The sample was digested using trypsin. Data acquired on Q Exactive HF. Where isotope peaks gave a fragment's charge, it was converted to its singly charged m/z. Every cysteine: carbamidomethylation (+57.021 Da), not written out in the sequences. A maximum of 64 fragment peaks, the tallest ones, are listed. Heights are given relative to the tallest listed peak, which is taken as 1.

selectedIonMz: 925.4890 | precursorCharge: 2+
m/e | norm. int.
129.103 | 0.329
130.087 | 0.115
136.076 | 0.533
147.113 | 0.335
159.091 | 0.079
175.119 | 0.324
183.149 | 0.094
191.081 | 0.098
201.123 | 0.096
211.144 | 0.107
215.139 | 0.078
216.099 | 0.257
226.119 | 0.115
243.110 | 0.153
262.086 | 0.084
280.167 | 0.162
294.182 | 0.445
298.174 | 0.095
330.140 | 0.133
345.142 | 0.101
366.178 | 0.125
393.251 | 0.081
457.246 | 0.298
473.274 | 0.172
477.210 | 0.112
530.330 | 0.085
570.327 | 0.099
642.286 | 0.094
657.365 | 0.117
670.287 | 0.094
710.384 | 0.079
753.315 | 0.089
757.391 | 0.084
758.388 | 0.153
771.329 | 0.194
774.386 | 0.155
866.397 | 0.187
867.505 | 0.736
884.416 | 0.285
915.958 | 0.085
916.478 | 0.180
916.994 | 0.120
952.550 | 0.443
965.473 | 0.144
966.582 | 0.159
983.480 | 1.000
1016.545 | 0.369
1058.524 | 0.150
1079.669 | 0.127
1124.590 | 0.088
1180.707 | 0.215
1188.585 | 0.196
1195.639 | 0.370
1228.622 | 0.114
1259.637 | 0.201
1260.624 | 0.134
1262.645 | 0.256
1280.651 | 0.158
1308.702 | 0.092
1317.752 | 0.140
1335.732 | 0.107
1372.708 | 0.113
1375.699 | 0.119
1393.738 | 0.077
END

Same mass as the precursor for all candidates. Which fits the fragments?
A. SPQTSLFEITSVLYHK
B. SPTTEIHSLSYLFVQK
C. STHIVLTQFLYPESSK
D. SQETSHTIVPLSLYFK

Selected: D, SQETSHTIVPLSLYFK. Matched fragment ions of the b and y series: 1 for A, 1 for B, 1 for C and 18 for D.

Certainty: 0.99
Marked peaks: {"y1+": 147.11, "y2+": 294.18, "y3+": 457.25, "y4+": 570.33, "y5+": 657.37, "y7+": 867.51, "y8+": 966.58, "y9+": 1079.67, "y10+": 1180.71, "y11+": 1317.75, "b2+": 216.10, "b3+": 345.14, "b6+": 670.29, "b7+": 771.33, "b8+": 884.42, "b9+": 983.48, "b12+": 1280.65, "b13+": 1393.74, "y1-H2O+": 129.10, "y1-NH3+": 130.09, "b7-H2O+": 753.32, "b8-H2O+": 866.40, "b9-H2O+": 965.47, "b12-H2O+": 1262.65, "a6+": 642.29, "precursor-H2O++": 916.48, "internal PL-CO": 183.15, "internal LS": 201.12, "internal PL": 211.14, "internal TI": 215.14, "internal PLS-H2O": 280.17, "internal PLS": 298.17, "imm(Y)": 136.08}